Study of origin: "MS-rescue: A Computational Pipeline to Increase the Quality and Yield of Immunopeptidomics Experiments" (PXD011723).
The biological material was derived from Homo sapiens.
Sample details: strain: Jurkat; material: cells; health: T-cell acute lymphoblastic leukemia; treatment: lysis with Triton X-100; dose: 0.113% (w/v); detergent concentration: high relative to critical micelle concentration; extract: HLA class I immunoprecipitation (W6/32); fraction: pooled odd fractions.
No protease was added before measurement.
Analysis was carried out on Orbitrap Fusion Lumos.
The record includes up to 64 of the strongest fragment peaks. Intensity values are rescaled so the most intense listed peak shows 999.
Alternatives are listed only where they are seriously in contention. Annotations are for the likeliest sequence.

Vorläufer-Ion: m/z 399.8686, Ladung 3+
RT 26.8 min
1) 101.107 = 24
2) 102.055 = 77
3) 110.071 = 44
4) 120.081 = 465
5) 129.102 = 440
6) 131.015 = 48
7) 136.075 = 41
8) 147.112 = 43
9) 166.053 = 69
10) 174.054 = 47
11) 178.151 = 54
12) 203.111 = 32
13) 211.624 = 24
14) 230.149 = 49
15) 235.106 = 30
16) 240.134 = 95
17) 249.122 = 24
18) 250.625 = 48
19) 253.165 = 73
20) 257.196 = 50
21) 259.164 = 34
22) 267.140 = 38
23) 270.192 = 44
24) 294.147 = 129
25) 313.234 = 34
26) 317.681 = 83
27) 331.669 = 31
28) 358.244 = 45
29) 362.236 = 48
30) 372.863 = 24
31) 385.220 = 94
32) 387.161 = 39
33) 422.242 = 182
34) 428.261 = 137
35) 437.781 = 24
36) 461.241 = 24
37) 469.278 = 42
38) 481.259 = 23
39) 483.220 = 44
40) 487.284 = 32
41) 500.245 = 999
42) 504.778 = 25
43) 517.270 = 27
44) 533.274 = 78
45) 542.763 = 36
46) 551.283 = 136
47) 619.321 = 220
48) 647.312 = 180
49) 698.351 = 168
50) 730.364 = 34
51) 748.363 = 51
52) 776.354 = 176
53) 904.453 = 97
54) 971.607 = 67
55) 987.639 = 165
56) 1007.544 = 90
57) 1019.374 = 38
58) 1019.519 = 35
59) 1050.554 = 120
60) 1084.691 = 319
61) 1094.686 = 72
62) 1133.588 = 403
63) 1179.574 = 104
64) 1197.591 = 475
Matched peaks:
ion	m/z
Imm-K	101.107
Imm-E	102.055
Imm-F	120.081
y1	166.053
y3-NH3^2	203.111
y3^2	211.624
y2-CH4SO	230.149
b4^2	250.625
b2-NH3	253.165
int KK	257.196
y4-H2O^2	267.140
b2	270.192
y2	294.147
y3-CH4SO	358.244
b3	385.220
int RDD	387.161
y3	422.242
b4-NH3	483.220
y4-CH4SO	487.284
b4	500.245
y4-H2O	533.274
y4	551.283
a5	619.321
b5	647.312
y5	698.351
a6	748.363
b6	776.354
b7	904.453
prec	1197.591
Putative peptide: LRDDFEKKM[Oxidation] (very strong)
PTMs: oxidation on M9
Chemical formula: C51H84N14O17S
Error: -1.7 ppm
Intensity explained: 59%
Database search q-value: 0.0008
Taxon: Homo sapiens
Precursor neutral mass: 1196.584 Da